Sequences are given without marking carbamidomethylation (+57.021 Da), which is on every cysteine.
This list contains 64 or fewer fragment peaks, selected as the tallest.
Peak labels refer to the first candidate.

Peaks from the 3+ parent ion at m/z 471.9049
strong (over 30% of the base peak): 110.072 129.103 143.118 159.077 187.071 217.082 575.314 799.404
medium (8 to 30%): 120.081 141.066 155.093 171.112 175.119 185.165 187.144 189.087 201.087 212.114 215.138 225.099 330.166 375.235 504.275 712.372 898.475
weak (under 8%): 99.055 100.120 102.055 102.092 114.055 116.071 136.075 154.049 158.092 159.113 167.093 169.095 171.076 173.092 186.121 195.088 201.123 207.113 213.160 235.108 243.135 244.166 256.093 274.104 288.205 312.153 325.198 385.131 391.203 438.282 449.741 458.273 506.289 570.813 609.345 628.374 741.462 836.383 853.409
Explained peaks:
102.06	Imm-E
110.07	Imm-H
158.09	y1-NH3
159.08	a2
173.09	int. AE-CO
175.12	y1
185.17	int. LV-CO
187.07	b2
189.09	int. SE-CO
201.09	int. AE
201.12	int. SL
213.16	int. LV
215.14	int. EL-CO
217.08	int. SE
225.10	int. SH
243.14	int. EL
256.09	b3-H2O
274.10	b3
288.21	y2
312.15	int. SEL-H2O
330.17	int. SEL
375.24	y3
385.13	b4-H2O
391.20	y7-H2O++
449.74	y8++
504.28	y4
575.31	y5
712.37	y6
799.40	y7
898.48	y8
Peptide matches:
  DASELVSHAESLR (confident)
Chemical formula: C58H96N18O23
Precursor mass error: +2.3 ppm
Explained intensity: 67%
Bond coverage: 10 of 12
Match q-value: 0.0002
Observed mass: 1412.693 Da

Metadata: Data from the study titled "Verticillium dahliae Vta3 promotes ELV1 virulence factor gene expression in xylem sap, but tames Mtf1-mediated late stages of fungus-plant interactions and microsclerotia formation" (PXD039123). Sample source (organism): Verticillium dahliae JR2. Mycelium grown 5 days in potato dextrose medium; protein extraction, GFP-Trap agarose pull-down, chloroform-methanol extraction, trypsin digest with RapiGest, StageTip cleanup; nanoLC-MS/MS on Q Exactive HF (HCD), MaxQuant/Perseus label-free analysis. Conditions of this sample: strain: JR2; material: mycelium; medium: potato dextrose medium; time: 5 days growth; extract: GFP-Trap pull-down eluate. For digestion, trypsin was used. What were the spectra measured on? Q Exactive HF. Multiply charged fragments may be listed at their singly charged m/z, since the data were charge-deconvoluted.